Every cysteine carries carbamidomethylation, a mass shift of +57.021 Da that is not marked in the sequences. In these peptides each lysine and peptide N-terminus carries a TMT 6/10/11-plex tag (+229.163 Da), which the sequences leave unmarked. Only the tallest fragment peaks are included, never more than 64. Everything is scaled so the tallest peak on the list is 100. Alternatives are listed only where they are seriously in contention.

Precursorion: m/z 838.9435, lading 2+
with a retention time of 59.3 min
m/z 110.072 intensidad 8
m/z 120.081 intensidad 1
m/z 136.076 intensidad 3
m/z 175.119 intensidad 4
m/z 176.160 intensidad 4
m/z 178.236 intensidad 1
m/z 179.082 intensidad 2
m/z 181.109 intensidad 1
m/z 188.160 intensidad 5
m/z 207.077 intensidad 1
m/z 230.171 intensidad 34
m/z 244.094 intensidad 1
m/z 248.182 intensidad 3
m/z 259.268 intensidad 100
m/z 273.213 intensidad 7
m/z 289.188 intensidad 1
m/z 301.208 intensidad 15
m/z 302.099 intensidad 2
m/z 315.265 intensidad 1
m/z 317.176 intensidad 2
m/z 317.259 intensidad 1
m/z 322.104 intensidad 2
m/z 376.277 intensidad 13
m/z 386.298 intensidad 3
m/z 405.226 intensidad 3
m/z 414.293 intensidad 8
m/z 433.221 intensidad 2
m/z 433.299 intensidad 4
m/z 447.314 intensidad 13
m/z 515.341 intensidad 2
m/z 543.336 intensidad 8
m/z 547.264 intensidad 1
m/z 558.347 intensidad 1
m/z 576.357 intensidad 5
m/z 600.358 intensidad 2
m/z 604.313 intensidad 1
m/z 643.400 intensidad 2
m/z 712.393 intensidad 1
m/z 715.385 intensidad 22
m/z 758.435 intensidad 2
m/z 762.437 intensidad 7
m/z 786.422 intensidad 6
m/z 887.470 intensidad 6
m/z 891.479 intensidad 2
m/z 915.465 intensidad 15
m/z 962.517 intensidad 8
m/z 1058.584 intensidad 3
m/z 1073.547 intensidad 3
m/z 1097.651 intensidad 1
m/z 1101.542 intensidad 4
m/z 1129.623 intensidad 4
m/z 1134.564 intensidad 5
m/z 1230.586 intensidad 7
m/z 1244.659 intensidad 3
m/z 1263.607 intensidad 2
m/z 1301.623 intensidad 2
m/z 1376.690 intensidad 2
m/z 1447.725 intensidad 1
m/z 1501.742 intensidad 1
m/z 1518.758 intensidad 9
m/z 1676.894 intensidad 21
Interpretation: ALEGDAEWEAK (confidence 99%)
Modified residues: only the fixed ones | Calculated monoisotopic mass: 1675.8823 Da | Precursor mass error: -5.9 ppm | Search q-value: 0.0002 | Protein match: Elongation factor Tu (tuf, P33166) | Taxon: Bacillus subtilis | Measured neutral mass: 1675.872 Da | Residues the ladder does not order: none
Ions assigned:
376.277	y1+
447.314	y2+
576.357	y3+
762.437	y4+
891.479	y5+
962.517	y6+
1134.564	y8+
1263.607	y9+
1376.690	y10+
301.208	b1+
414.293	b2+
543.336	b3+
600.358	b4+
715.385	b5+
786.422	b6+
915.465	b7+
1101.542	b8+
1230.586	b9+
1301.623	b10+
558.347	y3-H2O+
273.213	a1+
386.298	a2+
515.341	a3+
887.470	a7+
1073.547	a8+
1676.894	precursor+
244.094	int. GDA
302.099	int. EGD
230.171	intact tag

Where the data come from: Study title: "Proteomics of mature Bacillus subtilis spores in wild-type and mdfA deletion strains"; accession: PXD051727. The origin of the sample is Bacillus subtilis PY79. Proteolysis was carried out with trypsin. Instrument used: Orbitrap Fusion.